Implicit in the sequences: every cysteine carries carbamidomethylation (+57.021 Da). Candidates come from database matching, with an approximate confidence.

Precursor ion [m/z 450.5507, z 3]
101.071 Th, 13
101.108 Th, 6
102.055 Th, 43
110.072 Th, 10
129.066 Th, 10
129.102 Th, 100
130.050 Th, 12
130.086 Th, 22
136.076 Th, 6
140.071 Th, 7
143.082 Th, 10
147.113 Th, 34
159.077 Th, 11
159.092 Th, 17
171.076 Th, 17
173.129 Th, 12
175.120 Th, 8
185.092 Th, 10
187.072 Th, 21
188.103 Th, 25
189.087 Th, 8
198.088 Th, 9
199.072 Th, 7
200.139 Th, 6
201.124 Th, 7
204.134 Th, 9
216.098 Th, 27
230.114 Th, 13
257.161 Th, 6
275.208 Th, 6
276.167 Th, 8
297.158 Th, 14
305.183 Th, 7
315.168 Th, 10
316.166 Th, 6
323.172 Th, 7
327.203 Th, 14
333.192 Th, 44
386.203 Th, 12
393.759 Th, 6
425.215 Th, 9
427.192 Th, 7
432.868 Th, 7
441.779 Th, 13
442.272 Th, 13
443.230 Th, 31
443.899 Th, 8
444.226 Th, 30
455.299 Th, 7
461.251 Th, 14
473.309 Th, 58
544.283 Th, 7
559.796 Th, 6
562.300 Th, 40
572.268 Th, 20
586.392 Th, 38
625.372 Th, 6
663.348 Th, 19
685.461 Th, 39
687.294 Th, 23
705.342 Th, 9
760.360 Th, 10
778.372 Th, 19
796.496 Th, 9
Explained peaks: 147.113 -> y1, 333.192 -> y2, 461.251 -> y3, 562.300 -> y4, 663.348 -> y5, 778.372 -> y6, 200.139 -> b2, 257.161 -> b3, 386.203 -> b4, 443.230 -> b5, 572.268 -> b6, 687.294 -> b7, 129.102 -> y1-H2O, 130.086 -> y1-NH3, 316.166 -> y2-NH3, 444.226 -> y3-NH3, 544.283 -> y4-H2O, 323.172 -> y5-H2O++, 760.360 -> y6-H2O, 185.092 -> b4-NH3++, 425.215 -> b5-H2O, 101.108 -> a1, 101.071 -> immonium Q, 102.055 -> immonium E, 159.092 -> immonium W
Match: KAGEGEDTTQWK 99%
PTMs: none
Molecular formula: C57H88N16O22
Theoretical neutral mass: 1348.6259 Da
Precursor mass error: +3.2 ppm
Explained intensity: 52%
Protein: LD07162p (vig, Q9V426)
Location: 316-327
Species: Drosophila melanogaster
Order taken from the database: K1-A2

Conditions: Species: Drosophila melanogaster. Conditions of this sample: material: third instar larvae; genotype: mef2-Gal4 > UAS-Nep4A::roGFP (muscle overexpression of GFP-tagged Nep4); treatment: bait: Nep4A::roGFP; extract: anti-GFP pull-down, on-bead tryptic digest. Digestion of the proteins employed trypsin. What were the spectra measured on? Q Exactive.